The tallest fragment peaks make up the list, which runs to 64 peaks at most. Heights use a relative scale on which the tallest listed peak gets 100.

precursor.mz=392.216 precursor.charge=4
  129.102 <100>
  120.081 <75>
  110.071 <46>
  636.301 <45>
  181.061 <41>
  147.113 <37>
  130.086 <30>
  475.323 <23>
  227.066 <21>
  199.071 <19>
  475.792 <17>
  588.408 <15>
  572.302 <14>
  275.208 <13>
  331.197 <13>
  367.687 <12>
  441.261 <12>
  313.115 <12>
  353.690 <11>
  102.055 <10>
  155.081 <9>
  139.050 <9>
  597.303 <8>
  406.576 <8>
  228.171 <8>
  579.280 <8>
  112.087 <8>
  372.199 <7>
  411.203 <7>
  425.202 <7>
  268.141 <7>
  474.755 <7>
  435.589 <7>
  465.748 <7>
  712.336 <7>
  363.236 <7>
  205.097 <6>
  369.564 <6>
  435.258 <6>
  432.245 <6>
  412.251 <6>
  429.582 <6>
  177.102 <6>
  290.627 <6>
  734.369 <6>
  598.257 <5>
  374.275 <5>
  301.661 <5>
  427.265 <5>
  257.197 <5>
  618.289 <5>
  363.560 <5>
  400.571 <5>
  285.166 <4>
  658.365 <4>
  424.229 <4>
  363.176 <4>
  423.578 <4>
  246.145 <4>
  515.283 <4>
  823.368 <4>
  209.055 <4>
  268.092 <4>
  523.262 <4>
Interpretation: EDSQRPGAHLTVKK
Confidence in the match: 99%
Calculated monoisotopic mass: 1564.8322 Da
Intensity explained: 48%
Neutral mass: 1564.835 Da
Fragment assignments:
102.06: a1
110.07: Imm-H
112.09: Imm-R-NH3
129.10: y1-H2O
130.09: y1-NH3
147.11: y1
227.07: b2-H2O
257.20: y2-H2O
275.21: y2
331.20: y12⁴⁺
363.18: int(PGAH)
363.24: y6²⁺
369.56: y10³⁺
372.20: int(SQR)
374.28: y3
412.25: y11³⁺
427.27: y8²⁺
441.26: y12³⁺
475.32: y4
475.79: y9²⁺
588.41: y5
598.26: b5-H2O
823.37: b8-H2O

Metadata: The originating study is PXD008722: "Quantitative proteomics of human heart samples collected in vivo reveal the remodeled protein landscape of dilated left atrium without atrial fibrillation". Source species: Homo sapiens. The proteins had been digested by trypsin. Mass spectrometer: Q Exactive. Fragmentation method: HCD.